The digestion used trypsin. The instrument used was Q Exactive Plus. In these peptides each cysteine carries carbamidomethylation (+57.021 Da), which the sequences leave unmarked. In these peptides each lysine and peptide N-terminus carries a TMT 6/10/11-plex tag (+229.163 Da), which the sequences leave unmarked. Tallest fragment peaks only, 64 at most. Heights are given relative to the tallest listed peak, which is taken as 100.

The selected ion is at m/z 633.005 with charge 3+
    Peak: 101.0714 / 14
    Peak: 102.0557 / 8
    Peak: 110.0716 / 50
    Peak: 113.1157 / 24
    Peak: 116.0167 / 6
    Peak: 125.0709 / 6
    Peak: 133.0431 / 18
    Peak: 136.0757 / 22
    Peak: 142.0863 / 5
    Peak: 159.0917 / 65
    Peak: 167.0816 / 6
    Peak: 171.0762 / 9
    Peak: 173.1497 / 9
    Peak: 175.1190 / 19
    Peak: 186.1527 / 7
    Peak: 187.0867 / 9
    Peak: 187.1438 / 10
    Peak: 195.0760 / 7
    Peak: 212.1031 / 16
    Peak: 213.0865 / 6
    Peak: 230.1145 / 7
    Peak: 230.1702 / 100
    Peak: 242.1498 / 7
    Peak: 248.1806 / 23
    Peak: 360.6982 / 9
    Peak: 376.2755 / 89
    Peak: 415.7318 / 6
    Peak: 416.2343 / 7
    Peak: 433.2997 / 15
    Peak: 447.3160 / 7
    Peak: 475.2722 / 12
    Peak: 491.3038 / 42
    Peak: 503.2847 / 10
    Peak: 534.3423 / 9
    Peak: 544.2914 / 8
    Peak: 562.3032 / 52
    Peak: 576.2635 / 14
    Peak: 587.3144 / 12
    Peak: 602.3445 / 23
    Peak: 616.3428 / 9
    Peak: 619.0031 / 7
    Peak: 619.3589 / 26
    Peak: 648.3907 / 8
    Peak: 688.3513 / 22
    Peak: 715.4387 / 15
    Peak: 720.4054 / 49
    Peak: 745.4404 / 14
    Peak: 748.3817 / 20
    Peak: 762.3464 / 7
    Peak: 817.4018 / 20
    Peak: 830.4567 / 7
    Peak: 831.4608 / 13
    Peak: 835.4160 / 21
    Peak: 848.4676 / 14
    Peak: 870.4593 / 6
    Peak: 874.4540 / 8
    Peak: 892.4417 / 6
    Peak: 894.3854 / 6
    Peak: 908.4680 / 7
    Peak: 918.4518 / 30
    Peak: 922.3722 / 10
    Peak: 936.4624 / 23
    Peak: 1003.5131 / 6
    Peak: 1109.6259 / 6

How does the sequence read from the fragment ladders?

The precursor at m/z 633.005 with charge 3+ has a neutral mass of 1895.993 Da.

y series, reading in from the C-terminus, initial value water plus a proton (19.018):
y1 376.2755: +357.2577 = K(+229.16)
y2 491.3038: +115.0283 = D
y3 619.3589: +128.0551 = Q
y4 720.4054: +101.0465 = T
y5 848.4676: +128.0622 = Q
From the final y ion to the whole peptide (MH+): 1048.53 = a stretch of undetermined residues

Reading the b ions from the N-terminus, with a proton (1.007) as the start:
b(n) 475.2722: +474.2649 = perhaps M + N, after taking off the terminal +229.16 (order unknown)
b(n) 562.3032: +87.0310 = S
b(n) 748.3817: +186.0785 = W
b(n) 835.4160: +87.0343 = S
b(n) 936.4624: +101.0464 = T

The complement of y 848.4676 lies 113.08 from b 936.4624: L/I

The steps fix {474.2649}SWSTLQTQDK, where a mass stands for residues that they leave open. Leu and Ile weigh the same, so both are written L.

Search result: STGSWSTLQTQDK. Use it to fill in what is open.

The gap of 474.2649 is [+229.1629]-STG, calculated 474.264.
The whole peptide comes to 1895.999 Da, against 1895.993 measured.

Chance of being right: 99%
Peak identities: 376.2755 y1; 491.3038 y2; 619.3589 y3; 720.4054 y4; 848.4676 y5; 475.2722 b3; 562.3032 b4; 748.3817 b5; 835.4160 b6; 936.4624 b7; 830.4567 y5-18; 415.7318 y5-18^2; 544.2914 b4-18; 817.4018 b6-18; 918.4518 b7-18; 908.4680 a7; 212.1031 QT-18 internal; 230.1145 QT internal; 242.1498 LQ internal; 101.0714 imm Q; 159.0917 imm W; 230.1702 whole tag